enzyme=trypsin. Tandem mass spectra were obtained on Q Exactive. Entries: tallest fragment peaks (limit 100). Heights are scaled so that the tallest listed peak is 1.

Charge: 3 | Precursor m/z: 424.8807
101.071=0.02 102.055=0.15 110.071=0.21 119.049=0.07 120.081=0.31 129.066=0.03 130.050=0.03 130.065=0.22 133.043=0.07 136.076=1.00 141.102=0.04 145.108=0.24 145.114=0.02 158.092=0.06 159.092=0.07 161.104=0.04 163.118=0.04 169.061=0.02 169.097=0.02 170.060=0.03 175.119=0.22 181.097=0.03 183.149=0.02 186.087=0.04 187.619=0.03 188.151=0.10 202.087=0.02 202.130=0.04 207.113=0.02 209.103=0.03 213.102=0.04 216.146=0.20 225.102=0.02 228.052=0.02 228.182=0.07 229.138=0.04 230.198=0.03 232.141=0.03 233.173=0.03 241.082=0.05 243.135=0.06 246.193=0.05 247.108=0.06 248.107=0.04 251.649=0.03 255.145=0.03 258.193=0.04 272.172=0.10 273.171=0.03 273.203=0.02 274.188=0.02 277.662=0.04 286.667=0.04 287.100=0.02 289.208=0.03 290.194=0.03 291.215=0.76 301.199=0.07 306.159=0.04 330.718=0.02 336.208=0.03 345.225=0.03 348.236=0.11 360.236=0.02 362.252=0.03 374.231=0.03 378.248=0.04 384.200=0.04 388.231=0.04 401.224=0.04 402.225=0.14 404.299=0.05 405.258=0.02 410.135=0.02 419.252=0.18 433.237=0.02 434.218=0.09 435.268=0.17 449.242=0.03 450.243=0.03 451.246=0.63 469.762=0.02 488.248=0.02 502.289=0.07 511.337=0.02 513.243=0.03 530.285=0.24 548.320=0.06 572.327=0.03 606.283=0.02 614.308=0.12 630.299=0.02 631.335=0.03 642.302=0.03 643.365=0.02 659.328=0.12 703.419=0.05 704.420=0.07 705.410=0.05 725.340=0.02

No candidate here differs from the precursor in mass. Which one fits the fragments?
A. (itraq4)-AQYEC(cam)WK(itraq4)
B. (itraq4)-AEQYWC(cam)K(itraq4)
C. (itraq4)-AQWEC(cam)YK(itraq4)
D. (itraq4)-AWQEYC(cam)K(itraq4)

D, namely (itraq4)-AWQEYC(cam)K(itraq4).

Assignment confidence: high
Marked peaks: {"101.071": "immonium Q", "102.055": "immonium E", "133.043": "immonium C(cam)", "136.076": "immonium Y", "145.108": "tag ion", "159.092": "immonium W", "188.151": "a1", "216.146": "b1", "273.203": "y1-H2O", "274.188": "y1-NH3", "291.215": "y1", "374.231": "a2", "402.225": "b2", "433.237": "y2-H2O", "434.218": "y2-NH3", "451.246": "y2", "502.289": "a3", "530.285": "b3", "614.308": "y3", "631.335": "a4", "642.302": "b4-NH3", "659.328": "b4", "725.340": "y4-H2O"}